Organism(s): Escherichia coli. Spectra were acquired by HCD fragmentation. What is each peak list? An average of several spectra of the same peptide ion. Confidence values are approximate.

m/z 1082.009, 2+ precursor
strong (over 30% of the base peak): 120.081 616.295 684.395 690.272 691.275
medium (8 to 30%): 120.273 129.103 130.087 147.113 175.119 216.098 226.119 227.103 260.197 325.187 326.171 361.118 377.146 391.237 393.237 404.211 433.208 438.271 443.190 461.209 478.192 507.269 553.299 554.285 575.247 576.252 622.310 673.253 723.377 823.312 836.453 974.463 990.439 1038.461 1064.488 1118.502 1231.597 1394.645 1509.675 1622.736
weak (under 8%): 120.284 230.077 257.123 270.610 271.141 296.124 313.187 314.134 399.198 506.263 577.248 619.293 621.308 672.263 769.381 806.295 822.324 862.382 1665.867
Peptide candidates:
1. SQPEVLDYLQQENSYGHR | 99%
Elemental formula: C93H139N27O33 | Theoretical neutral mass: 2162.0029 Da | Intensity explained: 16% | Protein: Protease 2 (ptrB, P24555) | Location: 32-49 | Taxon: Escherichia coli | Order not shown by the fragments: S1-Q2, P3-L6, E12-N13, S14-H17
Peak identities: 175.119 y(1) +R, 619.293 y(5), 862.382 y(7) +EN, 990.439 y(8) +Q, 1118.502 y(9) +Q, 616.295 y(10)++ +L, 1394.645 y(11) +Y, 1509.675 y(12) +D, 974.463 y(16)++, 216.098 b(2) +SQ, 769.381 b(7), 296.124 b(3)-NH3